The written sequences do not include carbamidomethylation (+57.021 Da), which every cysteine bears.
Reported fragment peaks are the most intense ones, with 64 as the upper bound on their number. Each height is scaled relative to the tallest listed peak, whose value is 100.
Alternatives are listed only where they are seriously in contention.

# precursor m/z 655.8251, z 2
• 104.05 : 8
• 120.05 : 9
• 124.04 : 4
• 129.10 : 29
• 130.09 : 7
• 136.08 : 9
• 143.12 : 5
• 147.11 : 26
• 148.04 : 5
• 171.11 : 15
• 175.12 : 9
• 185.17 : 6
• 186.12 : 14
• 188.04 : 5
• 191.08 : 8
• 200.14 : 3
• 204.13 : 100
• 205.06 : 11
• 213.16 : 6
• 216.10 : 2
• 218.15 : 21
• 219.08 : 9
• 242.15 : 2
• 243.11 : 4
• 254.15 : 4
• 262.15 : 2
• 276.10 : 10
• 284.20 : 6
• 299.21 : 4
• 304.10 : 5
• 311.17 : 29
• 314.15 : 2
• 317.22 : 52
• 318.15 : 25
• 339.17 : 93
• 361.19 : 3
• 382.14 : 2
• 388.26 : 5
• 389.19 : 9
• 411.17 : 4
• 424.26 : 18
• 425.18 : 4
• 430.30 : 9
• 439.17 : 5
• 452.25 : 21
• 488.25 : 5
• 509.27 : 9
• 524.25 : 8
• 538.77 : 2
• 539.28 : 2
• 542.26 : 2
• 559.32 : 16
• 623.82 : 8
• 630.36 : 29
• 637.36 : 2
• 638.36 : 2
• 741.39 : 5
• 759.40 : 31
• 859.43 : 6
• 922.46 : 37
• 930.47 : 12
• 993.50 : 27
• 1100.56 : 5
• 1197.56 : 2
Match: LGM[+15.9949]AYEAGNAVAK (almost certain)
Modifications: oxidation on M3; Calculated monoisotopic mass: 1309.6336 Da; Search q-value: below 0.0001; Protein match: Aconitase (Pden_4567, A1BAT6); Taxon: Paracoccus denitrificans; Measured neutral mass: 1309.636 Da
Labelled peaks: immonium M (104.05), y1-H2O (129.10), y1-NH3 (130.09), immonium Y (136.08), a2 (143.12), y1 (147.11), b2 (171.11), y2-H2O (200.14), y2 (218.15), internal AVA (242.15), internal AGN (243.11), b3-CH4SO (254.15), internal GM[+15.9949]A (276.10), y3-H2O (299.21), internal AGNA (314.15), y3 (317.22), b3 (318.15), internal M[+15.9949]AY (382.14), y4 (388.26), b4 (389.19), internal GM[+15.9949]AY (439.17), y10-H2O(2+) (488.25), y6 (559.32), p-CH4SO(2+) (623.82), y7 (630.36), y8-H2O (741.39), y8 (759.40), y9 (922.46), y10 (993.50), y12 (1197.56)

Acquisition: The sample was obtained from Paracoccus denitrificans PD1222. Digestion: trypsin. The data come from Q Exactive.